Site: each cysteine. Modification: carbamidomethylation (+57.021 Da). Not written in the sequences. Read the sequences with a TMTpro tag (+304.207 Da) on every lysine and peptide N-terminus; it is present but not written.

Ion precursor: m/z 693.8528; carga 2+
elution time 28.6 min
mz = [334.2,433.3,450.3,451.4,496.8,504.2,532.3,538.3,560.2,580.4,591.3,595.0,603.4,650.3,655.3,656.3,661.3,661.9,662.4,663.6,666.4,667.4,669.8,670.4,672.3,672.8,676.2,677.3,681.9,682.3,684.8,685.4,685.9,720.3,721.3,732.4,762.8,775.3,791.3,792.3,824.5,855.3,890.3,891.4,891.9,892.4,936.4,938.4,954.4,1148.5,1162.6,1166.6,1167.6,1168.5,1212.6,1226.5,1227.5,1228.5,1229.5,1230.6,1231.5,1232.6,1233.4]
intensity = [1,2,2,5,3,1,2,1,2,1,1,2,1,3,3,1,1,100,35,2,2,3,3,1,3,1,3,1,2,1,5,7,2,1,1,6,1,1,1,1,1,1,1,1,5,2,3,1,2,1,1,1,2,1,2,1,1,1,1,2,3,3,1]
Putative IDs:
* QVAEGM(+15.99)FER [90%]
Modifications: oxidation on M6; Molecular formula: C53[13C]7H96N14[15N]2O19S; Matched intensity: 9%; Backbone bonds with an ion: 4 of 8; Protein: Nuclear GTPase SLIP-GC (NUGGC, Q68CJ6)
Fragment ions: b1 (433.3) | y3 (451.4) | b2 (532.3) | y5 (655.3) | y5 isotope (656.3) | precursor-H2O++ (684.8) | b4 (732.4)

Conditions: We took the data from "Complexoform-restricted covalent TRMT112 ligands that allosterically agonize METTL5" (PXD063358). This sample is of Homo sapiens origin. The sample: strain: Ramos; material: cells; extract: streptavidin enrichment of probe-labelled proteins (protein-directed ABPP); method: TMT multiplex, MS3, Orbitrap; multiplexed conditions: DMSO or competitors FWG-1A, FWG-1B, FWG-2A, FWG-2B (50 µM, 3 h) followed by alkyne probes FWG-3A, FWG-3B, FWG-4A, FWG-4B (10 µM, 1 h); fraction: 04. enzyme=trypsin. Fragmentation type: CID. The fragment scans are low resolution (about ±0.5 m/z).